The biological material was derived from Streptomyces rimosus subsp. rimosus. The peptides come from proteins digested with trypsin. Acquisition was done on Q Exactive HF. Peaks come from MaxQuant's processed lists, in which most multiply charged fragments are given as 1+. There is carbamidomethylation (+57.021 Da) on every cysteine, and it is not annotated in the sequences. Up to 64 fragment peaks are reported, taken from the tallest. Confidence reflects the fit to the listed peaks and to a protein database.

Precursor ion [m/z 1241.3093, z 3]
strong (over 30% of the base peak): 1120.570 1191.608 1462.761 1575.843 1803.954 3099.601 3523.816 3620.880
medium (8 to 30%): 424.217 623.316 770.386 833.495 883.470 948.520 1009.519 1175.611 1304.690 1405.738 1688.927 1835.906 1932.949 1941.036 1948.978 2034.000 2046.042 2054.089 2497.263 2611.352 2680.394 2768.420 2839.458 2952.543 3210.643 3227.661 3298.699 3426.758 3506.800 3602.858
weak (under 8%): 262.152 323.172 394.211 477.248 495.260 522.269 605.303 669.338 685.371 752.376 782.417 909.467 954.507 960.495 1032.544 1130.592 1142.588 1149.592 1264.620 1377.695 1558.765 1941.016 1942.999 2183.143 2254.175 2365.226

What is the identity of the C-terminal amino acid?
Residue: arginine (R).

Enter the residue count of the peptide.
Residue count: 36.

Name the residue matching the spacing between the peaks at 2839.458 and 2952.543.
The gap comes to 113.085. The residue that fits is leucine or isoleucine (L/I), residue mass 113.084.

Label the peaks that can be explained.
262.152: y2 +SR, 833.495: y7, 948.520: y8 +D, 1120.570: y10 +GD, 1191.608: y11 +A, 1304.690: y12 +I, 1405.738: y13 +T, 1462.761: y14 +G, 1575.843: y15 +L, 1688.927: y16 +I, 1803.954: y17 +D, 1941.016: y18 +H, 2054.089: y19 +L, 2183.143: y20 +E, 2254.175: y21 +A, 2497.263: y23 +DQ, 2768.420: y26 +SAI, 2839.458: y27 +A, 2952.543: y28 +L, 3099.601: y29 +F, 3227.661: y30 +Q, 3298.699: y31 +A, 3426.758: y33 +GA, 3523.816: y34 +P, 3620.880: y35 +P, 424.217: b5, 495.260: b6 +A, 623.316: b7 +Q, 770.386: b8 +F, 883.470: b9 +L, 954.507: b10 +A, 2034.000: b20, 1130.592: b22 2+ +IL, 2365.226: y22-NH3, 3210.643: y30-NH3, 3506.800: y34-NH3, 3602.858: y35-H2O, 477.248: b6-H2O, 605.303: b7-H2O, 752.376: b8-H2O, 323.172: internal-PPGA, 394.211: internal-PPGAA, 522.269: internal-PPGAAQ

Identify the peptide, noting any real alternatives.
TPPGAAQFLASAIDQAELHDILGTIAGDDTLMLISR (confidence 99%)

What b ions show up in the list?
b5, b6, b7, b8, b9, b10, b20 and b22.

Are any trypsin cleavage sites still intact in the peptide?
No missed cleavages.

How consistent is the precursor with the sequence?
The calculated m/z equals 1241.3084; accordingly, the error equals +0.8 ppm.